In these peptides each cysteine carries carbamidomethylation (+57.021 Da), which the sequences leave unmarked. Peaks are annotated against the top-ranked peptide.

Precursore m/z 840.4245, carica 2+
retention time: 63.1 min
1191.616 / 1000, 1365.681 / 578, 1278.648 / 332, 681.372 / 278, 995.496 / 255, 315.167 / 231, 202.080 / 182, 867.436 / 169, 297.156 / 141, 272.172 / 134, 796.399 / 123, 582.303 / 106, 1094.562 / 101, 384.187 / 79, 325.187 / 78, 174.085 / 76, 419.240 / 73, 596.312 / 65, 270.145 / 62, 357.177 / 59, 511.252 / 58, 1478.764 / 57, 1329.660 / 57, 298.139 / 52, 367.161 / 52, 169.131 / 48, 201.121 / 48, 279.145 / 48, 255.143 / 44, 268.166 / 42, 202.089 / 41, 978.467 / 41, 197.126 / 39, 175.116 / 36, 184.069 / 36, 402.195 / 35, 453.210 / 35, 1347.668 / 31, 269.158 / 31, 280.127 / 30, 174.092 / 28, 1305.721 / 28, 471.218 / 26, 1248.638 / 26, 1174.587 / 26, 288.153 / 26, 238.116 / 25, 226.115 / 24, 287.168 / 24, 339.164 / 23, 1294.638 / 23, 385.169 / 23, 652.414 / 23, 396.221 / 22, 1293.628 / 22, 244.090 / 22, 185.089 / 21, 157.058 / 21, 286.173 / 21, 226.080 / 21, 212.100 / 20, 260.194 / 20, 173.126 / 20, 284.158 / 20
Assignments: 175.116 y1 +R | 272.172 y2 +P | 419.240 y3 +F | 582.303 y4 +Y | 681.372 y5 +V | 796.399 y6 +D | 867.436 y7 +A | 995.496 y8 +Q | 1094.562 y9 +V | 1191.616 y10 +P | 596.312 y10++ | 1278.648 y11 +S | 1365.681 y12 +S | 1478.764 y13 +L | 202.080 b2 +NS | 315.167 b3 +L | 402.195 b4 +S | 255.143 y2-NH3 | 978.467 y8-NH3 | 1174.587 y10-NH3 | 1347.668 y12-H2O | 184.069 b2-H2O | 297.156 b3-H2O | 298.139 b3-NH3 | 384.187 b4-H2O | 385.169 b4-NH3 | 471.218 b5-H2O | 174.085 a2 | 287.168 a3 | 284.158 int SPV | 325.187 int PVQ | 396.221 int PVQA | 511.252 int PVQAD
Rank 1: NSLSSPVQADVYFPR (confidence 99%)
Chemical formula: C75H114N20O24
Monoisotopic mass: 1678.8315 Da
Mass error: +1.8 ppm
Cleavages seen: 13 of 14
Protein: Galectin-related protein (LGALSL, Q3ZCW2)
Protein positions: 21-35
Taxon: Homo sapiens
Neutral mass: 1678.834 Da

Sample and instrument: Species: Homo sapiens. Conditions of this sample: clinical group: histologically normal; time: adult; material: retina; extract: basic reversed-phase peptide fractionation; method: basic reversed-phase fractionation, LTQ Orbitrap Elite; fraction: 13. The fragments were produced by HCD.